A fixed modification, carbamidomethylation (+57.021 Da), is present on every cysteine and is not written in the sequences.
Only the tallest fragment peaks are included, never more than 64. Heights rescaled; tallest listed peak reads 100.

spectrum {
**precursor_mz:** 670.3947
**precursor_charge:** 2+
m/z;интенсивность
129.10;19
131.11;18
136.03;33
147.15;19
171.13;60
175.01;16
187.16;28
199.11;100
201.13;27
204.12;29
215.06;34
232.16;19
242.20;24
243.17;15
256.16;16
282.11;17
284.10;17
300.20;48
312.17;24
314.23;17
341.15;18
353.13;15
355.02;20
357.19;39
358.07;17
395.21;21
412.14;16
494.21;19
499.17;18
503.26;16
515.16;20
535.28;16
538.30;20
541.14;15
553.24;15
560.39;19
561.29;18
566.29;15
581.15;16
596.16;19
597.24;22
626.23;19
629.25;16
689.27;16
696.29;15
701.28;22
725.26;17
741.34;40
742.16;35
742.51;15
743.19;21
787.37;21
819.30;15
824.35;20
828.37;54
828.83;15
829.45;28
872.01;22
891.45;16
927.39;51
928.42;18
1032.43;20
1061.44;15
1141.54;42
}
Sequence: VVTIVSPESAPIK, probability 0.99
Modified residues: none | Calculated monoisotopic mass: 1338.7759 Da | Error: -0.8 ppm | Cleavages seen: 9 of 12 | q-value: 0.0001 | Protein: Putative regulatory protein Tery_2835 (Tery_2835, Q110R5) | Taxon: Trichodesmium erythraeum
What each peak is:
129.10  y1-H2O
147.15  y1
171.13  a2
199.11  b2
242.20  y2-H2O
282.11  b3-H2O
300.20  b3
357.19  y3
395.21  b4-H2O
494.21  b5-H2O
515.16  y5
696.29  b7
741.34  y7
828.37  y8
927.39  y9
928.42  y9 isotope
1141.54  y11

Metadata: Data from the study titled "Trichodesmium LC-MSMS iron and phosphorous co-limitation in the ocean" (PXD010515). This one is from Trichodesmium erythraeum IMS101. Sample details: strain: IMS101. The digest was prepared with trypsin. Instrument | Orbitrap Fusion. Fragment m/z values are accurate only to about 0.5.